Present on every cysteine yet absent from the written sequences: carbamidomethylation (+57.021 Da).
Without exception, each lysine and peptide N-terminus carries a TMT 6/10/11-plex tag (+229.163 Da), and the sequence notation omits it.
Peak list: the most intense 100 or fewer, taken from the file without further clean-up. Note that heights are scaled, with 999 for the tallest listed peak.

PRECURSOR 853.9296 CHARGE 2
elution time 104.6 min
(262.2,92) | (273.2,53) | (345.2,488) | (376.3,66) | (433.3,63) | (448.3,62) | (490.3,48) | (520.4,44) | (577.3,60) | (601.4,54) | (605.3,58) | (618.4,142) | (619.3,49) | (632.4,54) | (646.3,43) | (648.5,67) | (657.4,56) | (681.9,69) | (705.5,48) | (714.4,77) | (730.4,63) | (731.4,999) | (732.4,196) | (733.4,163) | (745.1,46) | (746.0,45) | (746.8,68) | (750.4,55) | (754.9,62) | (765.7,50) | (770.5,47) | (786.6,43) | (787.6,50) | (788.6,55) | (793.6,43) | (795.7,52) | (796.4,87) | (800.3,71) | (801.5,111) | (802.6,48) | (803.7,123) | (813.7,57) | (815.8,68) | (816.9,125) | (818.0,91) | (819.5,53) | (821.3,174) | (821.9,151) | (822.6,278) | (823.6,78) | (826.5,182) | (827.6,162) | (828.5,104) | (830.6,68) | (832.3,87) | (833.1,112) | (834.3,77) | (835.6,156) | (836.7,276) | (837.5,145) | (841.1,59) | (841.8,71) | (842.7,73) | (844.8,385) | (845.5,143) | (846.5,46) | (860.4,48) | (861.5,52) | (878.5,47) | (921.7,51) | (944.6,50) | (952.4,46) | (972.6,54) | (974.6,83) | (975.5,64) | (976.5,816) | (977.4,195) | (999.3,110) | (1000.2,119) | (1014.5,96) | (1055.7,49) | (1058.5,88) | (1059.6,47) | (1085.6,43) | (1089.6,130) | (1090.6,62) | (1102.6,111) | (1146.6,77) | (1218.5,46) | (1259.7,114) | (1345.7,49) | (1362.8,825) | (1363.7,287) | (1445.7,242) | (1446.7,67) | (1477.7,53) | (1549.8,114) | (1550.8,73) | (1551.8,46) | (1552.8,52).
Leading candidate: DPYQQDLGIGESR - secure, 99%
Modifications: only the fixed ones; Theoretical neutral mass: 1705.8474 Da; Error: -1.6 ppm; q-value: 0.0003; Precursor neutral mass: 1705.845 Da; Order not fixed by the main ion series: P2-Y3, G10-E11, S12-R13
Fragment annotation:
731.4 → y7
1362.8 → y12
976.5 → b6
345.2 → b1
844.8 → prec-18^2
1363.7 → y12 iso1
1445.7 → b11
732.4 → y7 iso1
977.4 → b6 iso1
733.4 → b4
618.4 → y6
1089.6 → b7
1259.7 → b9
1102.6 → y10
262.2 → y2
974.6 → y9
1146.6 → b8
714.4 → y7-17
681.9 → y12^2
1446.7 → b11 iso1
975.5 → y9 iso1
1090.6 → b7 iso1
448.3 → y4
577.3 → a3
605.3 → b3
601.4 → y6-17
861.5 → b5
1345.7 → y12-17
619.3 → y6 iso1
1085.6 → y10-17

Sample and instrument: Species of origin: Homo sapiens. The peptides result from digestion with trypsin. MS instrument: Orbitrap Fusion | fragmentation: CID. Fragment m/z values are accurate only to about 0.5.